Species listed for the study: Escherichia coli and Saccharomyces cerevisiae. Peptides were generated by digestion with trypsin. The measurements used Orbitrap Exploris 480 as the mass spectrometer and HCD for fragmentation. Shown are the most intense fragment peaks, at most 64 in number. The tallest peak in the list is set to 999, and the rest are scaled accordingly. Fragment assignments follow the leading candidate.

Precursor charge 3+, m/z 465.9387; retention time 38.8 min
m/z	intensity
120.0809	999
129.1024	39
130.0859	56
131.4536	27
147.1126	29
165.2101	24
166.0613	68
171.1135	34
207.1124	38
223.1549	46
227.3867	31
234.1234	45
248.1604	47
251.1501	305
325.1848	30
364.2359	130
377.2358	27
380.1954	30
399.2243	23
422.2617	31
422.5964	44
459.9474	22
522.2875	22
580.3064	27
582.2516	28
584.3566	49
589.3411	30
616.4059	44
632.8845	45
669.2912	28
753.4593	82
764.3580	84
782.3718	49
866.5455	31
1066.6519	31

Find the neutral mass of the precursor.
By the relation M = (m/z − 1.00728) × 3, M is 1394.794 Da.

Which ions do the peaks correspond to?
y1-H2O+ (129.10); y1-NH3+ (130.09); y1+ (147.11); y2+ (248.16); y7++ (377.24); y12+++ (422.26); y12+++ isotope (422.60); y11++ (584.36); y6+ (616.41); y12++ (632.88); y7+ (753.46); y8+ (866.55); y10+ (1066.65)

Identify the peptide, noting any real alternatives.
MPTSLIHALALTK
Reliability: firm, 99%